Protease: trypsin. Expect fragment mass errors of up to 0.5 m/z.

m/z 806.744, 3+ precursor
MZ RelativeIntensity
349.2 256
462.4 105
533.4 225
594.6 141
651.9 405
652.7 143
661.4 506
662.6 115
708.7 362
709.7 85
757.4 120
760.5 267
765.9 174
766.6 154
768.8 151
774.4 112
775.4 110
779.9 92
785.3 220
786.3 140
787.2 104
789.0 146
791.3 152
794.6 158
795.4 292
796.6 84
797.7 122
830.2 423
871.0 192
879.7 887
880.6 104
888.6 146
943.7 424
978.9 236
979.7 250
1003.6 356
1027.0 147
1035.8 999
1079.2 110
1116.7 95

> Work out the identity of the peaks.
| m/z | ion |
|---|---|
| 1035.8 | b18++ |
| 879.7 | b15++ |
| 661.4 | y6 |
| 943.7 | b16++ |
| 830.2 | b14++ |
| 651.9 | b11++ |
| 708.7 | b12++ |
| 1003.6 | y9 |
| 760.5 | y7 |
| 349.2 | y3 |
| 978.9 | b17++ |
| 533.4 | y5 |
| 765.9 | b13++ |
| 766.6 | y13++ |
| 768.8 | y20+++ |
| 888.6 | y8 |
| 594.6 | b10++ |
| 662.6 | y6 isotope |
| 1079.2 | b19++ |
| 462.4 | y4 |
| 1116.7 | y10 |

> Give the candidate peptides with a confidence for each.
DGILHHLTNWDIDQVQAISSR - almost certain, 99%

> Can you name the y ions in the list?
y3, y4, y5, y6, y7, y8, y9, y10, y13 and y20.